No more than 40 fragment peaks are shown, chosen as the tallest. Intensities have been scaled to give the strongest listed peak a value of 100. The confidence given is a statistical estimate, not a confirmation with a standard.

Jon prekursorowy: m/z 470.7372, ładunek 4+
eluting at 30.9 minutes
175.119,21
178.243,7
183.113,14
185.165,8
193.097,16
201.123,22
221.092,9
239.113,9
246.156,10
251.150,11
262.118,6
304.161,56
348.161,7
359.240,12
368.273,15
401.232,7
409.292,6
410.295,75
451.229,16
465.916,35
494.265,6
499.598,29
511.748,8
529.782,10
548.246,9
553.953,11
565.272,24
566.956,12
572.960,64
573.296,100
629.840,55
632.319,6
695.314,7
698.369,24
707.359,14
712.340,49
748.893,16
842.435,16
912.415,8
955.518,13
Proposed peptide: YGYTHLSAGELLRDER
Estimated confidence: 0.99
Monoisotopic mass: 1878.9224 Da; Error: -1.5 ppm; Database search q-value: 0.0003; From protein: UMP-CMP kinase (CMPK1, P30085); Observed mass: 1878.920 Da
Matched peaks: 573.30 -> y10²⁺ | 572.96 -> y15³⁺ | 304.16 -> y2 | 629.84 -> y11²⁺ | 465.92 -> y12³⁺ | 499.60 -> y13³⁺ | 698.37 -> y12²⁺ | 201.12 -> int LS | 175.12 -> y1 | 748.89 -> y13²⁺ | 193.10 -> a2 | 183.11 -> int LS-H2O | 251.15 -> int HL | 553.95 -> y14³⁺ | 529.78 -> y9²⁺ | 221.09 -> b2 | 239.11 -> int TH | 401.23 -> y6²⁺ | 494.27 -> y8²⁺

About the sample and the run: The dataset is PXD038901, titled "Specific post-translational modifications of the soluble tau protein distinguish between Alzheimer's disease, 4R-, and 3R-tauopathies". Sample source (organism): Homo sapiens. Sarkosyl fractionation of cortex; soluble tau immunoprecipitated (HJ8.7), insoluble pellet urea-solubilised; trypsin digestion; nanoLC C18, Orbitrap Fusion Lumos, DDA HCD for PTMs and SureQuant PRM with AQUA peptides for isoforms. The proteins were cleaved with trypsin. Which instrument and fragmentation? Orbitrap Fusion Lumos and HCD.